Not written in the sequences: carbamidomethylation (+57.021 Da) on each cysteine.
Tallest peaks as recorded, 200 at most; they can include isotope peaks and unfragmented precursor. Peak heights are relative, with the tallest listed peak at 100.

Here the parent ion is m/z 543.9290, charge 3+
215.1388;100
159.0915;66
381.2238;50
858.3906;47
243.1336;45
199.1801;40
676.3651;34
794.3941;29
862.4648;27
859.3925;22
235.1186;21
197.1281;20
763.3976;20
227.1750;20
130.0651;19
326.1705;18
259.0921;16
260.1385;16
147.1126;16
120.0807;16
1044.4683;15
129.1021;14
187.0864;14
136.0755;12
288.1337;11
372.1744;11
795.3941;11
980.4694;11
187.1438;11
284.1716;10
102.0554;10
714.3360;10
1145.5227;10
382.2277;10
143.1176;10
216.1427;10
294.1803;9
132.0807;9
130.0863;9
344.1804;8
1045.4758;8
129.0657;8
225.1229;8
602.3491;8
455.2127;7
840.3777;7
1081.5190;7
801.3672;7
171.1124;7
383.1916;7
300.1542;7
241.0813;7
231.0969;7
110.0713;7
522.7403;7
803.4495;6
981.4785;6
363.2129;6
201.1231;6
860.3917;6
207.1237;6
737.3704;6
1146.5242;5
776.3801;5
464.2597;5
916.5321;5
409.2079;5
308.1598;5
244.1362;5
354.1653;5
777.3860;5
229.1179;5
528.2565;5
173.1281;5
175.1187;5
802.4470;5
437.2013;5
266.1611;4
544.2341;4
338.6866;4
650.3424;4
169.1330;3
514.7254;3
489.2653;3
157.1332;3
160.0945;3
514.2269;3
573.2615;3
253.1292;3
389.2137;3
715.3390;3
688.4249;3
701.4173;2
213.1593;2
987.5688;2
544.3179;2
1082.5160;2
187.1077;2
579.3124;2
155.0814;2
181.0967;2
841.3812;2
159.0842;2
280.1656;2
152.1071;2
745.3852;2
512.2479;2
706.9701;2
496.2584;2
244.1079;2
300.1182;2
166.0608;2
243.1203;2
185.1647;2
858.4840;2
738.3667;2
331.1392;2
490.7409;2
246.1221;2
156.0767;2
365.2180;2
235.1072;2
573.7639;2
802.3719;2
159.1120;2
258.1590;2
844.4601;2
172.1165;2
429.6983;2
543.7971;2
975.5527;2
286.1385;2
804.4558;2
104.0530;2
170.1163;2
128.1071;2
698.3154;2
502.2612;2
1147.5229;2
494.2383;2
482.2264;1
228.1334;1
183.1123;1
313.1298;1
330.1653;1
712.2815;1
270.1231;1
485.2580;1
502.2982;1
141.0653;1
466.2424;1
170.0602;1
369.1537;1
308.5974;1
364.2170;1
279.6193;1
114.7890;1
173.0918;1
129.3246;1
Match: LEELTWGSWM[+15.9949]PHK (99%)
Mods: oxidation on M10; Matched intensity: 60%; Observed mass: 1628.765 Da
Ion assignments:
215.1388,a2
159.0915,imm. W
381.2238,y3
858.3906,y7
243.1336,b2
794.3941,y7-CH4SO
859.3925,y7 M+1
235.1186,internal-PH
259.0921,internal-EE
260.1385,internal-TW-CO
147.1126,y1
1044.4683,y8
129.1021,y1-H2O
288.1337,internal-TW
372.1744,b3
795.3941,y7-CH4SO M+1
980.4694,y8-CH4SO
284.1716,y2
102.0554,imm. E
714.3360,y5
1145.5227,y9
382.2277,y3 M+1
216.1427,a2 M+1
130.0863,y1-NH3
344.1804,a3
1045.4758,y8 M+1
225.1229,b2-H2O
840.3777,y7-H2O
1081.5190,y9-CH4SO
801.3672,y6
241.0813,internal-EE-H2O
231.0969,internal-EE-CO
110.0713,imm. H
522.7403,y8²⁺
981.4785,y8-CH4SO M+1
363.2129,y3-H2O
860.3917,y7 M+2
207.1237,internal-PH-CO
737.3704,y6-CH4SO
1146.5242,y9 M+1
464.2597,y4-CH4SO
244.1362,b2 M+1
354.1653,b3-H2O
528.2565,y4
266.1611,y2-H2O
650.3424,y5-CH4SO
514.7254,y8-NH3²⁺ M+1
160.0945,imm. W M+1
514.2269,y8-NH3²⁺
573.2615,y9²⁺
715.3390,y5 M+1
1082.5160,y9-CH4SO M+1
841.3812,y7-H2O M+1
244.1079,internal-WG
331.1392,internal-WGS
490.7409,y8-CH4SO²⁺
573.7639,y9²⁺ M+1
802.3719,y6 M+1
429.6983,y7²⁺
104.0530,imm. M
1147.5229,y9 M+2
313.1298,internal-WGS-H2O
270.1231,internal-TW-H2O
485.2580,b4
364.2170,y3-H2O M+1

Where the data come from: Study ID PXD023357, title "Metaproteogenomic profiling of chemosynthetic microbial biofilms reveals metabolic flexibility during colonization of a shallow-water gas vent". The sample: organism: microbial mat metagenome (Epsilon- and Gammaproteobacteria); material: filamentous microbial biofilm; setting: shallow-water marine gas vent, about 3 m depth; extract: total protein, Laemmli buffer and urea, in-gel trypsin digest; method: label-free nanoLC-MS/MS, C18, Q Exactive HF, data-dependent acquisition. Peptides were produced with trypsin as the protease.